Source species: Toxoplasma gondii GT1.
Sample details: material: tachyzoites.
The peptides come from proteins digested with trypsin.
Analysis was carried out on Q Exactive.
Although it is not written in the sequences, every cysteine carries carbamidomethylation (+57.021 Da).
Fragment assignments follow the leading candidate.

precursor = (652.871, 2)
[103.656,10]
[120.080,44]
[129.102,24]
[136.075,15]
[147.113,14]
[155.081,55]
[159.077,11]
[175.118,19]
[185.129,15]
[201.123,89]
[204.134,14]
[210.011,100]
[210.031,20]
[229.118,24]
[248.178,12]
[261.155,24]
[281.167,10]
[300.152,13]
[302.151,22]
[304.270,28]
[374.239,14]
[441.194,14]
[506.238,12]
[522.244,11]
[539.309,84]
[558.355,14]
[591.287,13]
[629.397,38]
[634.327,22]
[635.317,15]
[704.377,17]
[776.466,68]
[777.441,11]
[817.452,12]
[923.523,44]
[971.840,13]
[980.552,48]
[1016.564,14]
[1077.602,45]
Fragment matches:
  147.113 y1
  204.134 y2
  261.155 y3
  374.239 y4
  558.355 y6
  629.397 y7
  776.466 y8
  923.523 y9
  980.552 y10
  1077.602 y11
  539.309 y11^2
  129.102 y1-H2O
  155.081 PG internal
  185.129 AL internal
  302.151 PGF internal
  591.287 PGFFAA internal
  120.080 imm F
Call: GGLPGFFAALLGGK
Probability correct: 99%
Mods: none
Formula: C63H97N15O15
Backbone bonds with an ion: 10 of 13
Precursor neutral mass: 1303.727 Da
Stretches of unproven order: G1-L3, A9-L10